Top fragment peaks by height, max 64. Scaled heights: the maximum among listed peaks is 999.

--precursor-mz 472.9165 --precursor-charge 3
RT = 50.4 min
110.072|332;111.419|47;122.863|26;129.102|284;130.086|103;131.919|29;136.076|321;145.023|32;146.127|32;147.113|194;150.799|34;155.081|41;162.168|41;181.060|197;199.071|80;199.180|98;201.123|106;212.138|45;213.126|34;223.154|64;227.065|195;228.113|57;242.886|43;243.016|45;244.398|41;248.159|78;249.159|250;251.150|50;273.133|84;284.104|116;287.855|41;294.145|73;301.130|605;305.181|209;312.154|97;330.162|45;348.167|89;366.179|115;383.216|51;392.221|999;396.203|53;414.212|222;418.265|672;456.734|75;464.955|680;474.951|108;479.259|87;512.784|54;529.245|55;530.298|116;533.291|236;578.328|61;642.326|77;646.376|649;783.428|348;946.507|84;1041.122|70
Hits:
1. EDILYHLDLGTK - high, 99%
Calculated mass: 1415.7296 Da
Precursor mass error: -1.4 ppm
Cleavages seen: 9 of 11
From protein: Uridine phosphorylase 2 (UPP2, O95045)
Location: 37-48
Observed mass: 1415.728 Da
Residues the ladder does not order: E1-I3
Ions assigned:
147.11 → y1+
248.16 → y2+
305.18 → y3+
418.27 → y4+
533.29 → y5+
646.38 → y6+
783.43 → y7+
392.22 → y7++
946.51 → y8+
530.30 → y9++
129.10 → y1-H2O+
130.09 → y1-NH3+
201.12 → y4-NH3++
383.22 → y7-H2O++
578.33 → y10-NH3++
227.07 → b2-H2O+
330.16 → a3+
223.15 → int(HL-CO)
251.15 → int(HL)
273.13 → int(YH-CO)
301.13 → int(YH)
366.18 → int(HLD)
414.21 → int(LYH)
479.26 → int(HLDL)
110.07 → immonium H
136.08 → immonium Y

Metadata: The sample under study is from Homo sapiens. Fragmented using HCD.